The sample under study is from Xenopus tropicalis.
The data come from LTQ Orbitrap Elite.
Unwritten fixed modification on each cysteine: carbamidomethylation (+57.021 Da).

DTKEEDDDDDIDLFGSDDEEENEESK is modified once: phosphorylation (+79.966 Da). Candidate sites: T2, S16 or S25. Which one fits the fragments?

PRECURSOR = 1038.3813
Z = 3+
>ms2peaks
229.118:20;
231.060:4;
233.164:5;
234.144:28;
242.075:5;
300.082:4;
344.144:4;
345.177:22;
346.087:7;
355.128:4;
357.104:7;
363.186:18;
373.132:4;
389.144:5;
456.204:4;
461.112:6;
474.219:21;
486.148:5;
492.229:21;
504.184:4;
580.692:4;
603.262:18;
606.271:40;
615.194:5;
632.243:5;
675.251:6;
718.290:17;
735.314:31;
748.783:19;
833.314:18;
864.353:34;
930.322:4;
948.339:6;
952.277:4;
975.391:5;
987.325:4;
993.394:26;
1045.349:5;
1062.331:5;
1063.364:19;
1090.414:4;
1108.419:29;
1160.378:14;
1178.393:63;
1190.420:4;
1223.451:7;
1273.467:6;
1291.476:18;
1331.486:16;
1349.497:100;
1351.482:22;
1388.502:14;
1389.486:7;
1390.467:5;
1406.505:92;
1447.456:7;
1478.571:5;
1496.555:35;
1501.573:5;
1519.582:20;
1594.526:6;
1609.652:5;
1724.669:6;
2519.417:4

DTKEEDDDDDIDLFGS[Phospho]DDEEENEESK, with S16 as the site. The fragment evidence, y5 at 606.271, y6 at 735.314 and y7 at 864.353, agrees with S16 but not with S25. Judged by b10 at 1178.393, b12 at 1406.505 and b13 at 1519.582, the fit is to S16 and not to T2.

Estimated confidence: very high, 99%
Fragment matches: 234.144 y2, 363.186 y3, 492.229 y4, 606.271 y5, 735.314 y6, 864.353 y7, 993.394 y8, 1108.419 y9, 1223.451 y10, 1390.467 y11, 1447.456 y12, 1594.526 y13, 345.177 b3, 474.219 b4, 603.262 b5, 718.290 b6, 833.314 b7, 948.339 b8, 1063.364 b9, 1178.393 b10, 1291.476 b11, 1406.505 b12, 1519.582 b13, 975.391 y8-H2O, 1090.414 y9-H2O, 1349.497 y12-H3PO4, 675.251 y12-H3PO4^2, 1496.555 y13-H3PO4, 748.783 y13-H3PO4^2, 1609.652 y14-H3PO4, 1724.669 y15-H3PO4, 456.204 b4-H2O, 930.322 b8-H2O, 1045.349 b9-H2O, 1160.378 b10-H2O, 580.692 b10-H2O^2, 1273.467 b11-H2O, 1388.502 b12-H2O, 1389.486 b12-NH3, 1501.573 b13-H2O, 229.118 int DI, 231.060 int DD, 344.144 int DDI, 346.087 int DDD, 355.128 int EEN-H2O, 373.132 int EEN, 461.112 int DDDD